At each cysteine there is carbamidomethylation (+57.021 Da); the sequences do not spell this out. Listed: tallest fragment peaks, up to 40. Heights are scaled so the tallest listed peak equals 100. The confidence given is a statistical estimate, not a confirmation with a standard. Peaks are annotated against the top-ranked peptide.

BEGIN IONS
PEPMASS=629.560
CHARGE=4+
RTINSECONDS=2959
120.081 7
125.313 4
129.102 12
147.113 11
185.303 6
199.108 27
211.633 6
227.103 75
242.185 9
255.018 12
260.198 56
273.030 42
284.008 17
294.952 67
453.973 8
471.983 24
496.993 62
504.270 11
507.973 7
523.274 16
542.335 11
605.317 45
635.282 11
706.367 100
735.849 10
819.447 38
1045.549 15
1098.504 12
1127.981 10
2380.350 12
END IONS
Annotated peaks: {"imm(F)": 120.081, "y1-H2O": 129.102, "y1": 147.113, "internal-PE-CO": 199.108, "internal-PE": 227.103, "y2-H2O": 242.185, "y2": 260.198, "y4": 504.270, "y9++": 523.274, "y5": 605.317, "b11++": 635.282, "y6": 706.367, "y7": 819.447, "y9": 1045.549}
Candidate: SQDHFHVFVGDLSPEITTEDIK picked at isotope +1 90%
Molecular formula: C112H168N28O38 | Share of listed intensity explained: 58% | From protein: Cytotoxic granule associated RNA binding protein TIA1 (TIA1, P31483) | Location: 102-123 | Protein's organism: Homo sapiens | Measured neutral mass: 2514.211 Da (M+1 peak) | Residues the ladder does not order: S1-D11, L12-S13, P14-E15, E19-D20

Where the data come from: The material is from Homo sapiens. Peptides were produced with trypsin as the protease. Dissociation method: HCD.